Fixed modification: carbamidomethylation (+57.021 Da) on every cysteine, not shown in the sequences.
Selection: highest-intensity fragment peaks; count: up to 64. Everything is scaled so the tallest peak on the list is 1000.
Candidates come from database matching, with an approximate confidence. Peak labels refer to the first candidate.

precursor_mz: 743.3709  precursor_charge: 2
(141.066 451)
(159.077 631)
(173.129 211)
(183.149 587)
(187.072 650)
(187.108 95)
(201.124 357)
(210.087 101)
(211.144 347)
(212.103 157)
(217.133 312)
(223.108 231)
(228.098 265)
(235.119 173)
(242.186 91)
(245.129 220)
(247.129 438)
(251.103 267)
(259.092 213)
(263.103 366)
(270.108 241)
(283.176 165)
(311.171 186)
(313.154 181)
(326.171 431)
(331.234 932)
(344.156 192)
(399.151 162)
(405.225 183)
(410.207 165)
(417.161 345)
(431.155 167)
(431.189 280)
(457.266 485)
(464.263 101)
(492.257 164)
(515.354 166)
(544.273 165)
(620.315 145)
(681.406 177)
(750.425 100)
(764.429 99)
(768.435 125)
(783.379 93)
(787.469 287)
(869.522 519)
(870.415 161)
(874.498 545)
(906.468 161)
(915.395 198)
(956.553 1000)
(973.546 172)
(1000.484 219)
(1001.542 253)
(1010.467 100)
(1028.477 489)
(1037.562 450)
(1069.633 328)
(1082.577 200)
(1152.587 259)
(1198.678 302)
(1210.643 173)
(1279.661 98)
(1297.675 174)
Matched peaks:
| m/z | ion |
|---|---|
| 159.077 | a2 |
| 187.072 | b2 |
| 331.234 | y3 |
| 344.156 | internal GSQA |
| 431.155 | b4-18 |
| 515.354 | y5 |
| 787.469 | y8 |
| 874.498 | y9 |
| 1037.562 | y10 |
| 1152.587 | y11 |
Sequence: GEFDYSGSQAIKAL (confidence 90%)
Theoretical neutral mass: 1484.7147 Da
Error: +8.4 ppm
Explained intensity: 24%
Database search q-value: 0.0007
Protein: Multifunctional protein CAD (Cad, B2RQC6)
Residues: 410-423
Precursor neutral mass: 1484.727 Da

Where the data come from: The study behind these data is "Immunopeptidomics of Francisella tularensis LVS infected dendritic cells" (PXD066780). The workflow contained no protease digestion step. Acquisition was done on Q Exactive.